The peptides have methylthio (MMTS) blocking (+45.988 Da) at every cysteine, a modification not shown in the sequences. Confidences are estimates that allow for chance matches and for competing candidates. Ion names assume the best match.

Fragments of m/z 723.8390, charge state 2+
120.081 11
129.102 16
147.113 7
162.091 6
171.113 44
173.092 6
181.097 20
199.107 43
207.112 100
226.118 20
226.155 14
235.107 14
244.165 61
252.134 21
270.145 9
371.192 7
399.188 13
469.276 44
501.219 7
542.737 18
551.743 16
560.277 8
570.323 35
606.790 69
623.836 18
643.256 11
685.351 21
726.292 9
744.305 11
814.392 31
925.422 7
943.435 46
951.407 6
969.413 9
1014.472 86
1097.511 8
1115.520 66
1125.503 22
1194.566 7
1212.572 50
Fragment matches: y1 (147.113) | y2 (244.165) | y4 (469.276) | y5 (570.323) | y6 (685.351) | y7 (814.392) | y8 (943.435) | y9 (1014.472) | y10 (1115.520) | y11 (1212.572) | y11 2+ (606.790) | b2 (235.107) | y1-H2O (129.102) | y2-H2O (226.155) | y7-NH3 2+ (399.188) | y8-H2O (925.422) | y10-H2O (1097.511) | y11-H2O (1194.566) | a2 (207.112) | int PT-CO (171.113) | int TA (173.092) | int PT-H2O (181.097) | int PT (199.107) | int PQ (226.118) | int PTA-H2O (252.134) | int PTA (270.145) | int PTAEED (643.256) | immonium F (120.081)
Possible sequences:
- SFPTAEEDTPQPK - 99%
Modified residues: none
Formula: C63H95N15O24
Precursor mass error: -2.8 ppm
From protein: Uncharacterized protein (AXG93_285s1480, A0A176VRK3)
Protein positions: 160-172
Organism: Marchantia polymorpha
Specificity: one end was not made by the enzyme
Residues whose order the peaks leave open: S1-F2, P10-Q11

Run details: The sample material stems from Marchantia polymorpha. Enzymatic digestion was performed using trypsin. These are HCD spectra acquired on Orbitrap Exploris 480.